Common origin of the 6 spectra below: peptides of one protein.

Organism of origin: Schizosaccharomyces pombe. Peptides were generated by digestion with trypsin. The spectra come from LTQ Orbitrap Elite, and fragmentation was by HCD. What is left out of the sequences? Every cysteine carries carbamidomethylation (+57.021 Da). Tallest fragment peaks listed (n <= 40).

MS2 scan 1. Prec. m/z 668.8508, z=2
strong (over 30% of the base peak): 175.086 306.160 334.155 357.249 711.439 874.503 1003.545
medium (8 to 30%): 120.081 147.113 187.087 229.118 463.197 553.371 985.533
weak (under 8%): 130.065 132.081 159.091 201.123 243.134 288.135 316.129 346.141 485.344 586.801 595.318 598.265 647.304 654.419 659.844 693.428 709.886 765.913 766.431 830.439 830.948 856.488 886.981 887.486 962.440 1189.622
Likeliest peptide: FWEYGTPVPIK - 0.99
What each peak is: {"y9": 1003.545, "b2": 334.155, "a2": 306.160, "y8": 874.503, "y3": 357.249, "y7": 711.439, "immonium F": 120.081, "b3": 463.197, "y5": 553.371, "y9-H2O": 985.533, "y1": 147.113, "int. WE": 316.129, "y10": 1189.622, "immonium W": 159.091, "y6": 654.419, "parent-H2O(2+)": 659.844, "y10(2+)": 595.318, "y10-NH3(2+)": 586.801, "y7-H2O": 693.428, "y8-H2O": 856.488, "b8-H2O": 962.440, "int. WE-CO": 288.135}

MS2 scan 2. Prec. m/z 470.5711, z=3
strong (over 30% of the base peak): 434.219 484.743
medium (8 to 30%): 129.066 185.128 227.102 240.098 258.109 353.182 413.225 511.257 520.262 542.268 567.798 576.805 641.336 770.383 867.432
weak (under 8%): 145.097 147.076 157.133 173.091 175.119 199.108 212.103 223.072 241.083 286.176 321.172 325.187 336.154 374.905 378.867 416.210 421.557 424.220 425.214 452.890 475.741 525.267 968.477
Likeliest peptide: EQLATPEVETHR - 0.99
What each peak is: {"y7(2+)": 434.219, "y8(2+)": 484.743, "y7": 867.432, "b2-H2O": 240.098, "y9(2+)": 520.262, "y5": 641.336, "b3-H2O": 353.182, "y4": 542.268, "y10(2+)": 576.805, "b2": 258.109, "y3": 413.225, "y9-H2O(2+)": 511.257, "y10-H2O(2+)": 567.798, "int. LA": 185.128, "y6": 770.383, "int. PE": 227.102, "y8-H2O(2+)": 475.741, "int. TP": 199.108, "int. AT": 173.091, "int. LAT": 286.176, "b4-H2O": 424.220, "y1": 175.119, "b5-H2O": 525.267, "y7-H2O(2+)": 425.214, "y8": 968.477, "y5(2+)": 321.172, "b2-NH3": 241.083, "int. LA-CO": 157.133, "int. AT-CO": 145.097}

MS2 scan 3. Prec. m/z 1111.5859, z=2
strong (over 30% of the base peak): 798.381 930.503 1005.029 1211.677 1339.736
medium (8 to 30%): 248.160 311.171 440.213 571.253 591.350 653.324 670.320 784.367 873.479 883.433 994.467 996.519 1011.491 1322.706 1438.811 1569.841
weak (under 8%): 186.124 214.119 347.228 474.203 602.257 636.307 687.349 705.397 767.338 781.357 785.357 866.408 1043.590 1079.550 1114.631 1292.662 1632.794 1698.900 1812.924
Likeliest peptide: NVPVNEMVQPALGPANPFVTK - 0.99
What each peak is: {"y12": 1211.677, "y19(2+)": 1005.029, "y9": 930.503, "y13": 1339.736, "b9": 1011.491, "int. PVNEMV": 670.320, "b8": 883.433, "y14": 1438.811, "y5": 591.350, "int. PVNEM": 571.253, "int. PVNE": 440.213, "y13-NH3": 1322.706, "b3": 311.171, "b7": 784.367, "y15": 1569.841, "y8": 873.479, "y2": 248.160, "b6": 653.324, "b9-NH3": 994.467, "y19-NH3(2+)": 996.519, "a2": 186.124, "y10": 1043.590, "b2": 214.119, "b12": 1292.662, "b8-NH3": 866.408, "y17": 1812.924, "y16": 1698.900, "b7-NH3": 767.338, "y6": 705.397, "y11": 1114.631, "y3": 347.228, "int. VNEM": 474.203}

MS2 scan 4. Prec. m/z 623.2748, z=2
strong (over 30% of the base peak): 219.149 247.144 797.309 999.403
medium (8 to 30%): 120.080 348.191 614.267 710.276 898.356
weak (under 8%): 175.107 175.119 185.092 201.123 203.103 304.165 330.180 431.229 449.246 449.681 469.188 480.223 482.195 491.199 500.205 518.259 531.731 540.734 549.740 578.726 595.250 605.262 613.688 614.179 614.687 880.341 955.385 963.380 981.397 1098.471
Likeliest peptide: FVTTSDDSSMR - 0.99
What each peak is: {"y9": 999.403, "a2": 219.149, "b2": 247.144, "y7": 797.309, "y8": 898.356, "immonium F": 120.080, "parent-H2O(2+)": 614.267, "b3": 348.191, "y6": 710.276, "int. TT": 203.103, "y9(2+)": 500.205, "y5": 595.250, "y4": 480.223, "b4-H2O": 431.229, "int. TT-CO": 175.107, "y10-H2O(2+)": 540.734, "y10": 1098.471, "y9-H2O": 981.397, "y9-H2O(2+)": 491.199, "int. TT-H2O": 185.092, "int. VT": 201.123, "b3-H2O": 330.180, "y1": 175.119, "y8(2+)": 449.681, "y8-H2O": 880.341, "b5-H2O": 518.259, "y10(2+)": 549.740}

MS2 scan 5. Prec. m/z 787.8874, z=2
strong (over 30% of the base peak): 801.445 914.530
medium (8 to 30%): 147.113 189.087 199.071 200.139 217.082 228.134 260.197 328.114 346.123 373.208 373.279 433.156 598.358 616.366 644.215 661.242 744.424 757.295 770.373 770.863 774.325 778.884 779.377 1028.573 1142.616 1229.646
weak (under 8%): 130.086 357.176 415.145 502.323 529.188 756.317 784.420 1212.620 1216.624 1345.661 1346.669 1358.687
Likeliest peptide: DTESNNLGQNELLK - 0.99
What each peak is: {"y7": 801.445, "y8": 914.530, "y11": 1229.646, "b3-H2O": 328.114, "y1": 147.113, "y9": 1028.573, "parent-NH3(2+)": 779.377, "b7": 774.325, "y10": 1142.616, "b2": 217.082, "y5-H2O": 598.358, "y2": 260.197, "b2-H2O": 199.071, "int. NL-CO": 200.139, "y5": 616.366, "parent-H2O(2+)": 778.884, "a2": 189.087, "int. NL": 228.134, "b6": 661.242, "y6": 744.424, "b3": 346.123, "y3": 373.279, "b6-NH3": 644.215, "b4": 433.156, "b7-NH3": 757.295, "y11-NH3": 1212.620, "y4": 502.323, "y1-NH3": 130.086, "b5-H2O": 529.188, "int. NEL": 357.176, "y12": 1358.687, "y7-NH3": 784.420, "b7-H2O": 756.317, "b4-H2O": 415.145}

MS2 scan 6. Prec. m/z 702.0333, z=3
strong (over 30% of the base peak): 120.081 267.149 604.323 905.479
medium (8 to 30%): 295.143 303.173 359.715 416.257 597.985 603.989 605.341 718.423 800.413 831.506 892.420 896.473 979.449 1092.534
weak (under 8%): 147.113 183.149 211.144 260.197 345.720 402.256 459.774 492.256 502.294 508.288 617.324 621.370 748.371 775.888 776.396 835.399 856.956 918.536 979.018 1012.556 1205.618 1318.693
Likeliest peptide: FFPISGHLLLSGSMDNQIK - 0.99
What each peak is: {"y17(2+)": 905.479, "a2": 267.149, "immonium F": 120.081, "y17(3+) isotope": 604.323, "y9": 979.449, "b2": 295.143, "y17(3+)": 603.989, "y8": 892.420, "y10": 1092.534, "y15(2+)": 800.413, "y17-H2O(2+)": 896.473, "int. PISGHL": 605.341, "int. PISGH": 492.256, "y7": 835.399, "y11": 1205.618, "y1": 147.113, "int. PI-CO": 183.149, "y5": 617.324, "y6": 748.371, "y16(2+)": 856.956, "y4": 502.294, "y12": 1318.693, "int. PI": 211.144, "y18(2+)": 979.018, "b9": 1012.556, "y2": 260.197}

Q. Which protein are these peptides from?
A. Pre-mRNA-processing factor 17 (prp17, O43071).

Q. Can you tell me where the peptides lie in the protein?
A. NVPVNEMVQPALGPANPFVTK (56-76), DTESNNLGQNELLK (187-200), EQLATPEVETHR (201-212), FFPISGHLLLSGSMDNQIK (274-292), FVTTSDDSSMR (411-421), FWEYGTPVPIK (422-432).

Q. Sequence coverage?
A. 88 of its 558 residues (16%).